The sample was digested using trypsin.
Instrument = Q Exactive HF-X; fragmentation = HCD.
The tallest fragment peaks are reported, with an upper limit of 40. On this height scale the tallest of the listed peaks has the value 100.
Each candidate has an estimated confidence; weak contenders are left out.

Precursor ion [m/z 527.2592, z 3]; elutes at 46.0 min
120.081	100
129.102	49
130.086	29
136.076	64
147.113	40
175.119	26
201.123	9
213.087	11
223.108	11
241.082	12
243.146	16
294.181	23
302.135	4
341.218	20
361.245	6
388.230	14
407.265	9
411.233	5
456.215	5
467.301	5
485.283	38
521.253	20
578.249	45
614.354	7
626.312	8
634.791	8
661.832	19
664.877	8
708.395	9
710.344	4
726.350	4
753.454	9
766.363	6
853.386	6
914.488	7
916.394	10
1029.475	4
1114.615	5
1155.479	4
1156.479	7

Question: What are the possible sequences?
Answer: QEAERLSDEDLFK 99%

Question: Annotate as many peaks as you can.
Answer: F immonium (120.081) | y1-H2O (129.102) | b10-H2O(2+) (578.249) | y1 (147.113) | y1-NH3 (130.086) | y2 (294.181) | precursor-H2O(3+) (521.253) | y11(2+) (661.832) | b2-NH3 (241.082) | int. LS (201.123) | y3 (407.265) | b11-H2O(2+) (634.791) | y10(2+) (626.312) | b10-NH3 (1156.479) | y7 (853.386) | y6 (766.363) | b8-H2O(2+) (456.215) | b10-H2O (1155.479) | y12(2+) (726.350) | b6-NH3 (710.344)

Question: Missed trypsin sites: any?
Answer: Missed sites: 1, after R5.

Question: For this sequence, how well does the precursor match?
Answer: The calculated m/z is 527.2581, so the error is +2.0 ppm.

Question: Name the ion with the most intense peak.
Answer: Ion F immonium is the peak at m/z 120.081: the immonium ion of phenylalanine.